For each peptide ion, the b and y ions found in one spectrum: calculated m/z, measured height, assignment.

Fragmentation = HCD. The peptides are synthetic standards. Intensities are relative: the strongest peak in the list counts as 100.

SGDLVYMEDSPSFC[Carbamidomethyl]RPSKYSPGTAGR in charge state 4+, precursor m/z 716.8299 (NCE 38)
145.061 13 (b2) | 175.119 9 (y1) | 232.140 2 (y2) | 260.088 100 (b3) | 279.653 6 (y6(2+)) |
303.178 2 (y3) | 323.169 1 (y7(2+)) | 373.172 23 (b4) | 404.225 2 (y4) | 426.230 3 (y12(3+)) |
461.247 5 (y5) | 472.240 6 (b5) | 558.299 18 (y6) | 560.791 1 (y11(2+)) | 589.958 3 (y16(3+)) |
618.969 1 (y17(3+)) | 635.304 1 (b6) | 638.841 2 (y12(2+)) | 645.331 8 (y7) | 718.857 3 (y13(2+)) |
792.391 5 (y14(2+)) | 808.395 5 (y8) | 835.907 8 (y15(2+)) | 884.433 27 (y16(2+)) | 927.949 26 (y17(2+)) |
936.490 1 (y9) | 985.463 13 (y18(2+)) | 1023.522 1 (y10) | 1049.984 15 (y19(2+)) | 1115.504 7 (y20(2+)) |
1120.575 7 (y11) | 1197.036 1 (y21(2+))

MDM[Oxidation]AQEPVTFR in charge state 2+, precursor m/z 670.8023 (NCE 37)
175.119 19 (y1) | 247.075 17 (b2) | 310.182 2 (y5(2+)) | 322.187 8 (y2) | 394.110 23 (b3) |
423.235 13 (y3) | 465.147 4 (b4) | 522.303 4 (y4) | 619.356 100 (y5) | 748.399 30 (y6) |
876.457 30 (y7) | 947.495 35 (y8) | 1094.530 1 (y9)

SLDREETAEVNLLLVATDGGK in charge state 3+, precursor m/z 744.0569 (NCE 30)
147.113 6 (y1) | 201.123 5 (b2) | 204.134 3 (y2) | 261.156 24 (y3) | 376.183 16 (y4) |
451.714 3 (b8(2+)) | 477.230 27 (y5) | 516.236 30 (b9(2+)) | 548.267 54 (y6) | 565.770 23 (b10(2+)) |
622.791 37 (b11(2+)) | 647.336 84 (y7) | 679.333 62 (b12(2+)) | 730.337 8 (b6) | 735.875 8 (b13(2+)) |
760.420 100 (y8) | 831.384 15 (b7) | 873.504 64 (y9) | 902.421 20 (b8) | 986.588 11 (y10) |
1031.464 65 (b9) | 1100.631 19 (y11) | 1130.532 20 (b10) | 1244.575 37 (b11) | 1357.659 10 (b12) |
1470.743 4 (b13)

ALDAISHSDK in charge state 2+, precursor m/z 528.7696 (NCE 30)
147.113 17 (y1) | 185.128 34 (b2) | 262.140 3 (y2) | 300.155 32 (b3) | 343.677 1 (y6(2+)) |
349.172 11 (y3) | 371.193 18 (b4) | 379.196 4 (y7(2+)) | 436.709 23 (y8(2+)) | 486.231 11 (y4) |
493.251 17 (y9(2+)) | 573.263 44 (y5) | 686.347 26 (y6) | 708.367 1 (b7) | 757.384 32 (y7) |
795.400 2 (b8) | 872.411 100 (y8) | 910.427 6 (b9) | 985.495 3 (y9)

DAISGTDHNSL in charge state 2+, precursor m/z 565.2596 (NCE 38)
110.071 52 (imm H) | 132.102 10 (y1) | 187.071 100 (b2) | 219.134 9 (y2) | 300.155 24 (b3) |
333.177 5 (y3) | 387.187 8 (b4) | 415.686 1 (y8(2+)) | 456.196 1 (b9(2+)) | 585.263 13 (y5) |
686.310 6 (y6) | 743.332 26 (y7) | 797.342 1 (b8) | 830.364 73 (y8) | 911.385 1 (b9) |
943.448 6 (y9)

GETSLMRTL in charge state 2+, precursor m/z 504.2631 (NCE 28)
132.102 50 (y1) | 187.071 42 (b2) | 233.150 15 (y2) | 288.119 17 (b3) | 389.251 14 (y3) |
520.291 88 (y4) | 633.375 74 (y5) | 720.407 100 (y6) | 821.455 78 (y7)

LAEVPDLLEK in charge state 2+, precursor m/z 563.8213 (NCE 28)
147.113 2 (y1) | 185.128 43 (b2) | 276.155 2 (y2) | 314.171 44 (b3) | 357.705 13 (y6(2+)) |
389.239 3 (y3) | 407.239 1 (y7(2+)) | 413.239 11 (b4) | 471.761 1 (y8(2+)) | 502.324 5 (y4) |
507.279 1 (y9(2+)) | 617.350 1 (y5) | 714.403 100 (y6) | 738.403 1 (b7) | 813.472 24 (y7) |
942.514 48 (y8) | 1013.551 20 (y9)

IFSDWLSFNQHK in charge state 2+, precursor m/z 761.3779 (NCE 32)
147.113 11 (y1) | 261.160 40 (b2) | 284.172 26 (y2) | 348.192 4 (b3) | 412.230 4 (y3) |
463.219 10 (b4) | 526.273 19 (y4) | 530.272 4 (y8(2+)) | 587.786 2 (y9(2+)) | 631.302 12 (y10(2+)) |
649.298 10 (b5) | 673.342 22 (y5) | 704.836 9 (y11(2+)) | 760.374 100 (y6) | 873.458 58 (y7) |
1059.537 32 (y8) | 1174.564 21 (y9) | 1261.596 58 (y10) | 1408.664 11 (y11)

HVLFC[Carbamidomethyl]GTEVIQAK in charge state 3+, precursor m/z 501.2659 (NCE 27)
147.113 11 (y1) | 218.150 26 (y2) | 230.150 3 (y4(2+)) | 237.135 37 (b2) | 249.147 5 (b4(2+)) |
279.684 6 (y5(2+)) | 346.208 31 (y3) | 350.219 36 (b3) | 357.673 2 (b6(2+)) | 394.729 5 (y7(2+)) |
408.197 18 (b7(2+)) | 459.293 93 (y4) | 497.287 61 (b4) | 503.255 4 (y9(2+)) | 522.253 1 (b9(2+)) |
558.361 100 (y5) | 657.318 31 (b5) | 687.404 89 (y6) | 714.339 38 (b6) | 788.451 23 (y7) |
815.387 11 (b7) | 845.473 34 (y8) | 944.429 28 (b8) | 1005.503 1 (y9) | 1043.498 7 (b9)

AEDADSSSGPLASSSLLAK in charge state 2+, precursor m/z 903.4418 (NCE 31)
147.113 21 (y1) | 201.087 59 (b2) | 218.150 32 (y2) | 316.114 100 (b3) | 331.234 32 (y3) |
387.151 22 (b4) | 444.318 13 (y4) | 493.798 7 (y10(2+)) | 502.178 26 (b5) | 531.350 22 (y5) |
589.210 16 (b6) | 618.382 27 (y6) | 676.242 8 (b7) | 705.414 68 (y7) | 763.274 4 (b8) |
776.451 52 (y8) | 820.296 4 (b9) | 889.535 5 (y9) | 986.588 77 (y10) | 1043.609 88 (y11) |
1101.469 3 (b12) | 1130.642 65 (y12) | 1217.674 49 (y13) | 1304.706 42 (y14) | 1419.733 30 (y15) |
1490.770 4 (y16) | 1605.797 4 (y17)

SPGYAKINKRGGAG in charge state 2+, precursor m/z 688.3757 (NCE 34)
185.092 25 (b2) | 242.114 50 (b3) | 405.177 18 (b4) | 417.220 12 (y5) | 450.772 17 (y9(2+)) |
476.214 20 (b5) | 486.291 17 (y10(2+)) | 545.315 16 (y6) | 558.320 10 (b10(2+)) | 567.823 34 (y11(2+)) |
596.333 51 (y12(2+)) | 604.309 12 (b6) | 644.860 82 (y13(2+)) | 650.860 9 (b13(2+)) | 659.358 55 (y7) |
717.393 5 (b7) | 772.442 81 (y8) | 900.537 75 (y9) | 971.574 100 (y10) | 1134.638 20 (y11) |
1191.659 57 (y12)

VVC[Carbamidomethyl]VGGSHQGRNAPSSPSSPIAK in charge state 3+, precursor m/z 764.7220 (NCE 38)
147.113 36 (y1) | 199.144 59 (b2) | 218.150 86 (y2) | 331.234 10 (y3) | 359.175 85 (b3) |
428.287 100 (y4) | 515.319 17 (y5) | 684.865 12 (y14(2+)) | 699.404 32 (y7) | 748.894 15 (y15(2+)) |
786.436 10 (y8) | 917.961 74 (y19(2+)) | 924.436 19 (b9) | 967.496 27 (y20(2+)) | 970.520 22 (y10) |
1047.511 35 (y21(2+))

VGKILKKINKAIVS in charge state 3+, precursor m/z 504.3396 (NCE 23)
106.050 89 (y1) | 157.097 9 (b2) | 205.118 35 (y2) | 285.192 8 (b3) | 384.279 34 (b7(2+)) |
398.276 9 (b4) | 436.782 13 (y8(2+)) | 440.821 21 (b8(2+)) | 511.360 9 (b5) | 557.371 26 (y10(2+)) |
561.890 9 (b10(2+)) | 597.408 17 (b11(2+)) | 613.913 50 (y11(2+)) | 639.455 10 (b6) | 653.950 100 (b12(2+)) |
677.961 13 (y12(2+)) | 703.484 98 (b13(2+)) | 706.472 36 (y13(2+)) | 744.461 14 (y7)

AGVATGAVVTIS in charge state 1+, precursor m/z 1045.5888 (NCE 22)
228.134 1 (b3) | 299.171 1 (b4) | 320.182 1 (y3) | 400.219 6 (b5) | 457.241 5 (b6) |
518.318 2 (y5) | 528.278 29 (b7) | 589.356 1 (y6) | 627.346 92 (b8) | 646.377 2 (y7) |
726.414 100 (b9) | 747.425 5 (y8) | 818.462 3 (y9) | 827.462 57 (b10) | 940.546 48 (b11)